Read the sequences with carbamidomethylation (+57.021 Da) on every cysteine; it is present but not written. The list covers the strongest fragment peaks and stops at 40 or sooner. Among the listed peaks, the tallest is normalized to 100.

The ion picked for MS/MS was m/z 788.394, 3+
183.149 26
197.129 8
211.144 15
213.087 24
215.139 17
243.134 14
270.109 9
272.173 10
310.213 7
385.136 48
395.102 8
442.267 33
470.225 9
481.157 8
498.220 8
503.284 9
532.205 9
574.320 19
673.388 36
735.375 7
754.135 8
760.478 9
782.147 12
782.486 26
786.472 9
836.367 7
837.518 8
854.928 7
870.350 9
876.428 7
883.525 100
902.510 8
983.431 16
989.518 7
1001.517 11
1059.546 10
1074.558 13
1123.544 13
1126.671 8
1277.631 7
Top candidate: ELLSDYDFPGDDIPIVAGS[+27.9949]ALK
Estimated probability: 0.35
Runners-up: anything else (0.65)
Peak annotations:
183.149 26 internal IP-28
197.129 8 none
211.144 15 internal IP
213.087 24 none
215.139 17 a2
243.134 14 b2
270.109 9 internal PGD
272.173 10 none
310.213 7 internal PIV
385.136 48 internal PGDD
395.102 8 none
442.267 33 y9^2+
470.225 9 none
481.157 8 internal SDYD
498.220 8 internal PGDDI
503.284 9 y5
532.205 9 none
574.320 19 y6
673.388 36 y7
735.375 7 none
754.135 8 none
760.478 9 none
782.147 12 none
782.486 26 none
786.472 9 y8
836.367 7 b7
837.518 8 none
854.928 7 none
870.350 9 none
876.428 7 none
883.525 100 y9
902.510 8 none
983.431 16 b8
989.518 7 none
1001.517 11 none
1059.546 10 none
1074.558 13 none
1123.544 13 none
1126.671 8 none
1277.631 7 none

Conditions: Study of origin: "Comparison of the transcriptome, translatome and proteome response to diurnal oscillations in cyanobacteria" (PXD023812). Species of origin: Synechocystis sp. PCC 6803 substr. GT-I. Recorded for this sample: strain: PCC 6803 substrain GT-I; material: cells; medium: BG-11; setting: turbidostat photobioreactor, artificial day-night light regime, 7% CO2. Digestion protease: trypsin. Instrument = Q Exactive HF; fragmentation = HCD.